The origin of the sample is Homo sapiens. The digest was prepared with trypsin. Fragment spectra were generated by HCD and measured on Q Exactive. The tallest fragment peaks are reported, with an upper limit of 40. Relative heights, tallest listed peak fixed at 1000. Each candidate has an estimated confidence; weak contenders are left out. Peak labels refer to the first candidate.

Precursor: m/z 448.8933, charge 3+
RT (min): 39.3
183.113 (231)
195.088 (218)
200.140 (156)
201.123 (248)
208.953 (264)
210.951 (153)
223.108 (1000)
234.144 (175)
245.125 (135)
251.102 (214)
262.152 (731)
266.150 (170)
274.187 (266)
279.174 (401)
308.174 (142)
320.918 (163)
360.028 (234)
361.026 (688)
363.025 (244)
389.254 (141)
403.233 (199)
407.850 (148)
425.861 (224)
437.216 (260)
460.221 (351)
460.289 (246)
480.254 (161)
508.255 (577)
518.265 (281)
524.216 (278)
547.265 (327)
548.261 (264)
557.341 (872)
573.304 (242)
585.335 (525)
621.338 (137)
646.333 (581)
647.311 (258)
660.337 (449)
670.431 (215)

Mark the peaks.
262.152: y2+
524.216: y4+
195.088: b2+
308.174: b3+
437.216: b4+
508.255: b5+
621.338: b6+
245.125: y2-NH3+
573.304: y5-CH4SO+
660.337: y6-CH4SO+

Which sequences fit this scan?
HGLEAISIM(ox)DSR (very strong, 99%)